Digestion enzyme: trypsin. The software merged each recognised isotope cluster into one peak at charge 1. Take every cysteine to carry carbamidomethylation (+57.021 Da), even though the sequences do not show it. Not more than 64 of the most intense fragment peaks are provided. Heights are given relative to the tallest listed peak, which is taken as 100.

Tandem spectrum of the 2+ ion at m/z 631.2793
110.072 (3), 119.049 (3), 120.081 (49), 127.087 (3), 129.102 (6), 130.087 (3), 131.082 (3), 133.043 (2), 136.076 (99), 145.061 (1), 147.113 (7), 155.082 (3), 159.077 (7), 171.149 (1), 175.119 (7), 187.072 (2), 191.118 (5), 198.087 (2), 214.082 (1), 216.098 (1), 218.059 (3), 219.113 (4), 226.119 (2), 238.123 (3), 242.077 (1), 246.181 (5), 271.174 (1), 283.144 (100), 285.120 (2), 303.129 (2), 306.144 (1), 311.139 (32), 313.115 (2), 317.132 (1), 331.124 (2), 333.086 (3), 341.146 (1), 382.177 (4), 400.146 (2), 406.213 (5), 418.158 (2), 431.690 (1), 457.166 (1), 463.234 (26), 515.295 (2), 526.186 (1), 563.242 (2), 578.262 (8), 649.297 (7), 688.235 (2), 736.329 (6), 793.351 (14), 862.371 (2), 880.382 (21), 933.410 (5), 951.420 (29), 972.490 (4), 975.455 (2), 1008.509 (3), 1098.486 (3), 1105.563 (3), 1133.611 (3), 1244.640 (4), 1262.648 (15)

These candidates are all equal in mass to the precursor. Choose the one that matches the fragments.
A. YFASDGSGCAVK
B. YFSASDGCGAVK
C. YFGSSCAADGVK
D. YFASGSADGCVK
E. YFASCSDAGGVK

D, that is, YFASGSADGCVK. Matched b and y ions by option: 8 for A, 6 for B, 5 for C, 13 for D and 8 for E.

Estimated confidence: 99%
Fragment assignments: 147.11 = y1 +K; 246.18 = y2 +V; 406.21 = y3 +C; 463.23 = y4 +G; 578.26 = y5 +D; 649.30 = y6 +A; 736.33 = y7 +S; 793.35 = y8 +G; 880.38 = y9 +S; 951.42 = y10 +A; 1098.49 = y11 +F; 311.14 = b2 +YF; 382.18 = b3 +A; 129.10 = y1-18; 130.09 = y1-17; 862.37 = y9-18; 431.69 = y9-18^2; 933.41 = y10-18; 283.14 = a2; 131.08 = int AS-28; 145.06 = int SG; 159.08 = int AS; 187.07 = int AD; 191.12 = int FA-28; 198.09 = int ASG-18; 216.10 = int ASG; 218.06 = int GC; 219.11 = int FA; 303.13 = int ASGS; 306.14 = int FAS; 331.12 = int GSAD; 333.09 = int DGC; 120.08 = immonium F; 133.04 = immonium C(cam); 136.08 = immonium Y